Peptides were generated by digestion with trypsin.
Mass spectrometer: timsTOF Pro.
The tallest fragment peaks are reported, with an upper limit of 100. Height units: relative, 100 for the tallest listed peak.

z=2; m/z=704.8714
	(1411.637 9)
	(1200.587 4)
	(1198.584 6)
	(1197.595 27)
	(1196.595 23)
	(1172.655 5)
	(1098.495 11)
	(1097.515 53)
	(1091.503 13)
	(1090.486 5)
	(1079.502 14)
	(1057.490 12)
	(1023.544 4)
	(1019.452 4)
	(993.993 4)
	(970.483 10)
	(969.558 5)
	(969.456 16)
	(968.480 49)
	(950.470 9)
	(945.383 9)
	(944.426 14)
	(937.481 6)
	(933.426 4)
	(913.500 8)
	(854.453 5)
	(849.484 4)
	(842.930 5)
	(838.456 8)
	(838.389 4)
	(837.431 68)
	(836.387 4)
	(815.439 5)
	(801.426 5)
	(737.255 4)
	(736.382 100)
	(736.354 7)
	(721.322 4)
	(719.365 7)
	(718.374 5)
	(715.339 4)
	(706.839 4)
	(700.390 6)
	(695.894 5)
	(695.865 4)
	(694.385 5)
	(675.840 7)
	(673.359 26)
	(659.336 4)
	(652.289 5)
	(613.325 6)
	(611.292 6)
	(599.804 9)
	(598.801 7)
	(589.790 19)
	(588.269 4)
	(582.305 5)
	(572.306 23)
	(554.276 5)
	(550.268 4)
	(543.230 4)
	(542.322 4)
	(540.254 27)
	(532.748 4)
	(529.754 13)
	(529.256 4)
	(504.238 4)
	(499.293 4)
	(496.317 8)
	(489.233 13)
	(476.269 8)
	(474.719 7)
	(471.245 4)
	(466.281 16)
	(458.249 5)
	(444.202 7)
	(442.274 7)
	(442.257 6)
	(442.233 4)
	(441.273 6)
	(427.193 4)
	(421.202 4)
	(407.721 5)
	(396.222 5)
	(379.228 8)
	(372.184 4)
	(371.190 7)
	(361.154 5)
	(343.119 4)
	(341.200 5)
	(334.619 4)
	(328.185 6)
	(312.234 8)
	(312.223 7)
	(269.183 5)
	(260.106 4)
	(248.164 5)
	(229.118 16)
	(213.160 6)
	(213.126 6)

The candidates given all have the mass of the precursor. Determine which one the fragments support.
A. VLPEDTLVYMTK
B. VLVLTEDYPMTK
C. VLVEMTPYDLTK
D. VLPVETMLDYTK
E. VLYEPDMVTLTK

Which one? C, VLVEMTPYDLTK. The b and y ion matches total 7 for A, 6 for B, 13 for C, 5 for D and 4 for E.

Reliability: 0.99
Labelled peaks: b2 213.16; VE internal 229.12; y2 248.16; b3 312.22; b4 441.27; y4 476.27; PYDL internal 489.23; y9-H2O++ 540.25; b5 572.31; y10-H2O++ 589.79; y10++ 598.80; b6 673.36; precursor-H2O++ 695.87; y6-H2O 718.37; y6-NH3 719.37; y6 736.38; y7 837.43; y8-H2O 950.47; y8 968.48; y9-H2O 1079.50; y9 1097.52; y10 1196.60; y10 iso1 1197.60